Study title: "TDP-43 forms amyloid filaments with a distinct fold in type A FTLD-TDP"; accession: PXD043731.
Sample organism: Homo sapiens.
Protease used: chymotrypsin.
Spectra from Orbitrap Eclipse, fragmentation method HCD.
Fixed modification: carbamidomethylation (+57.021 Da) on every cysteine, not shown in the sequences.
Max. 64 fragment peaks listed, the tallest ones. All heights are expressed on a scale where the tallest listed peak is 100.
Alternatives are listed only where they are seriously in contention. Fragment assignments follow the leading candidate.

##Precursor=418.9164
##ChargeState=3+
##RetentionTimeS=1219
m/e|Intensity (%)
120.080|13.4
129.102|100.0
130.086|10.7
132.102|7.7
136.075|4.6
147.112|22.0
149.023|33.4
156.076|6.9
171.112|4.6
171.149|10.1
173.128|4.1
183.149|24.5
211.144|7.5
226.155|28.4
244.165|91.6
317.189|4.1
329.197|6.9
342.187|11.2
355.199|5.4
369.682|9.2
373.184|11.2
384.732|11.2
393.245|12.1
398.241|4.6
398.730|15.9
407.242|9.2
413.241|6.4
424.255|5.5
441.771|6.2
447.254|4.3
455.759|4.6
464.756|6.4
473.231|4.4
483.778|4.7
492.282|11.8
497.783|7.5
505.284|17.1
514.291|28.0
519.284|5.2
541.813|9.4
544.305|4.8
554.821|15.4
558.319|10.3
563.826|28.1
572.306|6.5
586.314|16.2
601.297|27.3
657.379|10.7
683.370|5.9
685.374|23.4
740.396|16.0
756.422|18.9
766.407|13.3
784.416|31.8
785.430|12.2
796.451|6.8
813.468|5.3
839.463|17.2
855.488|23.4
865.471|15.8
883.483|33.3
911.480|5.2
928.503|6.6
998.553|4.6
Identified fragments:
  147.112 y1
  244.165 y2
  928.503 y8
  464.756 y8 2+
  514.291 y9 2+
  563.826 y10 2+
  813.468 b7
  407.242 b7 2+
  554.821 b10 2+
  129.102 y1-H2O
  130.086 y1-NH3
  226.155 y2-H2O
  424.255 y4-H2O
  911.480 y8-NH3
  505.284 y9-H2O 2+
  211.144 b2-NH3
  683.370 b6-NH3
  342.187 b6-NH3 2+
  796.451 b7-NH3
  398.241 b7-H2O 2+
  398.730 b7-NH3 2+
  447.254 b8-NH3 2+
  497.783 b9-NH3 2+
  413.241 prec-NH3 3+
  473.231 internal VGRC
Proposed peptide: KVVGRCLPTPK
Assignment confidence: confident, 99%
Competing matches: none
Modified residues: only the fixed ones | Formula: C55H99N17O14S | Calculated monoisotopic mass: 1253.7278 Da | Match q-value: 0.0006 | Protein match: Large ribosomal subunit protein eL20 (RPL18A, Q02543) | Residues: 11-21 | Species: Homo sapiens | Observed mass: 1253.727 Da | Stretches of unproven order: G4-L7, P8-T9